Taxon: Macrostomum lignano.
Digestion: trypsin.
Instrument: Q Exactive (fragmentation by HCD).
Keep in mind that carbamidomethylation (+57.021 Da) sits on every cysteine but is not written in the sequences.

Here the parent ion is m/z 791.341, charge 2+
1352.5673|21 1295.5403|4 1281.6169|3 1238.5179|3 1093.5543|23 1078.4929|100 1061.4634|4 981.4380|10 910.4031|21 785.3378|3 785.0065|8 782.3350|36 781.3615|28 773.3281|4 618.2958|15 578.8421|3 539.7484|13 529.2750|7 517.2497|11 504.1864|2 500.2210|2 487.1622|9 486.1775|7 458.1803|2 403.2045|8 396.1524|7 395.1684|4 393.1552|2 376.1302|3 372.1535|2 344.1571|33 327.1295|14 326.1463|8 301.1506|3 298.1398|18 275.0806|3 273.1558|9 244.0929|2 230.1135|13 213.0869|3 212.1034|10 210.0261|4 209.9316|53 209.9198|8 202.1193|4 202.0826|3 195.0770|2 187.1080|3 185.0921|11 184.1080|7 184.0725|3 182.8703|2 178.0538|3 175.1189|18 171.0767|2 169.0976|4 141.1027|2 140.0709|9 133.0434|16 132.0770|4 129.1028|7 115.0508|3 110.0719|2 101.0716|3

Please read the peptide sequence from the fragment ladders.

With a charge of 2+, the precursor at m/z 791.341 amounts to 1580.667 Da as a neutral molecule.

The y series goes from the C-terminus, and its starting value is water plus a proton (19.018):
y1 175.1189: +156.1011 = R
y ion 403.2045: +228.0856 = tentatively M + P, or N + N, order unknown
y ion 517.2497: +114.0452 = N
y ion 618.2958: +101.0461 = T
y ion 781.3615: +163.0657 = Y
y ion 910.4031: +129.0416 = E
y ion 981.4380: +71.0349 = A
y ion 1078.4929: +97.0549 = P
y ion 1238.5179: +160.0250 = C(+57.02)
y ion 1295.5403: +57.0224 = G
y ion 1352.5673: +57.0270 = G
MH+ - last y ion: 229.11 = tentatively Q + T, order unknown

The b-ion series, read from the N-terminus, with a start of 1.007 (one proton):
b2 230.1135: +229.1062 = tentatively Q + T, order unknown
b ion 344.1571: +114.0436 = possibly N, or G + G
b ion 504.1864: +160.0293 = C(+57.02)

The steps fix <229.1062>GGCPAEYTN<228.0856>R, where a mass stands for residues that they leave open.

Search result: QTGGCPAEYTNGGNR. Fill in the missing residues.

229.1062 Da is QT, whose residues add up to 229.106.
228.0856 Da is GGN, whose residues add up to 228.086.
Total: 1580.664 Da calculated, 1580.667 Da from the precursor.

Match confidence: almost certain, 99%
Fragment ions: a1 at 101.0716, internal GG at 115.0508, Imm-C(cam) at 133.0434, internal PA-28 at 141.1027, internal PA at 169.0976, y1 at 175.1189, a2 at 202.1193, b2-18 at 212.1034, b2-17 at 213.0869, b2 at 230.1135, internal GGC at 275.0806, internal PAE at 298.1398, b4-18 at 326.1463, b4-17 at 327.1295, b4 at 344.1571, internal TGGC at 376.1302, y4 at 403.2045, b5-18 at 486.1775, b5-17 at 487.1622, y5-17 at 500.2210, b5 at 504.1864, y5 at 517.2497, y10^2 at 539.7484, y6 at 618.2958, y7 at 781.3615, prec-18^2 at 782.3350, y8 at 910.4031, y9 at 981.4380, y10-17 at 1061.4634, y10 at 1078.4929, y11 at 1238.5179, y12 at 1295.5403, y13 at 1352.5673